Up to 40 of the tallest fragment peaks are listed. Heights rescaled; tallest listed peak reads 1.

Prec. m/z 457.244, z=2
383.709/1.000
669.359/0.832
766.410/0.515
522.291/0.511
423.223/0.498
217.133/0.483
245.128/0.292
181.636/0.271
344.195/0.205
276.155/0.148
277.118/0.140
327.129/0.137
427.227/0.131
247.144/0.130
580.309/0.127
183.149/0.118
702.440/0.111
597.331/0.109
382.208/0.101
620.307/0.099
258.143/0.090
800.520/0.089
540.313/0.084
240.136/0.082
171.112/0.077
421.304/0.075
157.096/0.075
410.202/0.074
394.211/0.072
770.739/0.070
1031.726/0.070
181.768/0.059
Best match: FPFVFEK
Estimated confidence: near certain
Monoisotopic mass: 912.4745 Da | Intensity explained: 73% | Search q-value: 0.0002 | From protein: Pyruvate kinase 1 (CDC19, P00549) | Residues: 440-446 | Stretches of unproven order: E6-K7
Fragment matches: 276.155 y2, 423.223 y3, 522.291 y4, 669.359 y5, 766.410 y6, 383.709 y6²⁺, 245.128 b2, 258.143 y2-H2O, 217.133 a2, 247.144 int. FV, 277.118 int. FE, 344.195 int. PFV, 394.211 int. FVF, 620.307 int. PFVFE

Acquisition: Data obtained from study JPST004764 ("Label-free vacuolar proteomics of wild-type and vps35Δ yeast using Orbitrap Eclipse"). The sample was sourced from Saccharomyces cerevisiae. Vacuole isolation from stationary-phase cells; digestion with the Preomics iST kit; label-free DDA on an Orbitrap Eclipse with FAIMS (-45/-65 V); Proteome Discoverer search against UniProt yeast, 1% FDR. Sample conditions: strain: BY4741; material: isolated vacuoles; genotype: wild type; time: stationary phase. Proteolytic enzyme: trypsin. Fragmentation by HCD; spectra measured on Orbitrap Eclipse.